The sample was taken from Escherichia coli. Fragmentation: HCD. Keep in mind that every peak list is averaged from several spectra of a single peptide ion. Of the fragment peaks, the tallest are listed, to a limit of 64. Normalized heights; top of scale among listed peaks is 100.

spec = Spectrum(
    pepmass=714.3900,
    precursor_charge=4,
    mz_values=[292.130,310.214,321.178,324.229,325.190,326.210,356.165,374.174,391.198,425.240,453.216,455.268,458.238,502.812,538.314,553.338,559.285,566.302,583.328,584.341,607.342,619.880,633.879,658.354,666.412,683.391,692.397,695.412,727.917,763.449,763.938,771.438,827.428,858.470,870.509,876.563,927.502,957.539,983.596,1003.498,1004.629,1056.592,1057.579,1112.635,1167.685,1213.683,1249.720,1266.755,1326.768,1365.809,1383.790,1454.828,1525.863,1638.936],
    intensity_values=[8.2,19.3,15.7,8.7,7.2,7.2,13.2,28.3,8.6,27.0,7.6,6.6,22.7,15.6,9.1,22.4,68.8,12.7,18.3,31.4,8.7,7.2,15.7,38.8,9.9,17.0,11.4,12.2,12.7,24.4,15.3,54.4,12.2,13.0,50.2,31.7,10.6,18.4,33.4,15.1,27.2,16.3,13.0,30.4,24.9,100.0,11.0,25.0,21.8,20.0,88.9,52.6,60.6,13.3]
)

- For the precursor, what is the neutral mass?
  With 1.00728 as the proton mass, (m/z − 1.00728) × 4 = 2853.531 Da.

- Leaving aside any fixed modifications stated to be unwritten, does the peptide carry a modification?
  Modified: yes (carbamidomethylation on C10).

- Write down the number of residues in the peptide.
  It has 26 residues.

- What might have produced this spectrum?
  PLIQYVVNEC[+57.0215]IAAGITEIVLVTHSSK
ID confidence: high, 99%

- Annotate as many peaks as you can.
  1213.683 [y11] | 1383.790 [y13] | 559.285 [y5] | 1525.863 [y15] | 771.438 [y7] | 1454.828 [y14] | 870.509 [y8] | 658.354 [y6] | 983.596 [y9] | 1112.635 [y10] | 458.238 [y4] | 1326.768 [y12] | 683.391 [y13-H2O^2] | 321.178 [y3] | 1638.936 [y16] | 727.917 [y14^2] | 692.397 [y13^2] | 324.229 [b3] | 607.342 [y11^2] | 391.198 [internal-QYV] | 292.130 [internal-QY]

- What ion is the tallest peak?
  What appears at m/z 1213.683 is y11, namely the last 11 residues (TEIVLVTHSSK), charge 1+.

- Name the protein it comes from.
  UTP--glucose-1-phosphate uridylyltransferase (galU, P0AEP3), residues 40 to 65.

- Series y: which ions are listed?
  y3, y4, y5, y6, y7, y8, y9, y10, y11, y12, y13, y14, y15 and y16.